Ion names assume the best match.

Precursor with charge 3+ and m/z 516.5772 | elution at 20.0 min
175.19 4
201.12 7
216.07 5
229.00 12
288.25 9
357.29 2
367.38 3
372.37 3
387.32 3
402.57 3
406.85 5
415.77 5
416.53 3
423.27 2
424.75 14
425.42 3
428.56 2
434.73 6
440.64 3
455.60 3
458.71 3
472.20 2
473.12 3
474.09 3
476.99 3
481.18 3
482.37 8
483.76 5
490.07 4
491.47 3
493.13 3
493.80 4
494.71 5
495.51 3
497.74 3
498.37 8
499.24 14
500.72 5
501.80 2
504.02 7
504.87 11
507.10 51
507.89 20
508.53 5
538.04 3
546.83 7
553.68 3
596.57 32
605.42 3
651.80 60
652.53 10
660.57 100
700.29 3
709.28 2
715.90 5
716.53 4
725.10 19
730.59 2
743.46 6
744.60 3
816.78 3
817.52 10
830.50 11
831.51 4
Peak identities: 175.19 -> y1+ +R | 605.42 -> y5+ | 424.75 -> y7++ +DK | 596.57 -> y10++ +VED | 660.57 -> y11++ +Q | 725.10 -> y12++ +E | 229.00 -> b2+ +VE | 357.29 -> b3+ +Q | 700.29 -> b6+ +VED | 201.12 -> a2+
Best hit: VEQVEDDKDSLDR (confidence 99%)
Formula: C62H102N18O28
Monoisotopic mass: 1546.7111 Da
Precursor mass error: -0.9 ppm
Cleavages seen: 6 of 12

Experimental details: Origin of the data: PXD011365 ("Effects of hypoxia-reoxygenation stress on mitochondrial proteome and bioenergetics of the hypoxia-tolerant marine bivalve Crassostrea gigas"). The origin of the sample is Magallana gigas. Sample conditions: material: gill mitochondria. The digestion used trypsin. Precursors were fragmented using CID. Fragment m/z values are accurate only to about 0.5.